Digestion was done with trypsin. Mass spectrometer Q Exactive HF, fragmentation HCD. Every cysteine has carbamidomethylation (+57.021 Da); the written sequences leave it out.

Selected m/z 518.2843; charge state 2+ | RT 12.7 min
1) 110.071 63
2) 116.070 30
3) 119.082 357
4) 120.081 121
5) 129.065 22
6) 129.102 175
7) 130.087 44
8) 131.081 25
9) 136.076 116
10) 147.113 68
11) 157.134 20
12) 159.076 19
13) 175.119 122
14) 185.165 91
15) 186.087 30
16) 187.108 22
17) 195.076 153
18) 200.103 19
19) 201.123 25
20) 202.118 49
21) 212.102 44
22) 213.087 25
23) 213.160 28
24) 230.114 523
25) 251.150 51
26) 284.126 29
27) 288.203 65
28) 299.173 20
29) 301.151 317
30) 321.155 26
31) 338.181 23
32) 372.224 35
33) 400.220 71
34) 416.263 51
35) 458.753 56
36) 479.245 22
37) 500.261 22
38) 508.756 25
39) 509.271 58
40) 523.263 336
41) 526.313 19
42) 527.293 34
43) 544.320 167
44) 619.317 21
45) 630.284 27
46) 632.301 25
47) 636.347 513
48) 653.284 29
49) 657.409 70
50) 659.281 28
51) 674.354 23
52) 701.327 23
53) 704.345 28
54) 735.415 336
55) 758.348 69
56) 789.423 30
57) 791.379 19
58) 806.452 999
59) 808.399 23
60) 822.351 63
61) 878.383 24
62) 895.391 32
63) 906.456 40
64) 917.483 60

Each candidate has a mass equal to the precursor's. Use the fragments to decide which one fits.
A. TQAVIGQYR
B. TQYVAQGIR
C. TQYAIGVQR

A: TQAVIGQYR. b and y ions with a match: 9 for A, 5 for B and 3 for C.

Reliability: 99%
Labelled peaks: imm(Y) 136.08 | y1 175.12 | int(VI-CO) 185.17 | int(GQ) 186.09 | int(QA) 200.10 | a2 202.12 | b2-H2O 212.10 | b2-NH3 213.09 | int(VI) 213.16 | b2 230.11 | b3-NH3 284.13 | int(QAV) 299.17 | b3 301.15 | y2-NH3 321.16 | y2 338.18 | a4 372.22 | b4 400.22 | y4 523.26 | y5-NH3 619.32 | y5 636.35 | y6 735.42 | y7-NH3 789.42 | y7 806.45 | y8-NH3 917.48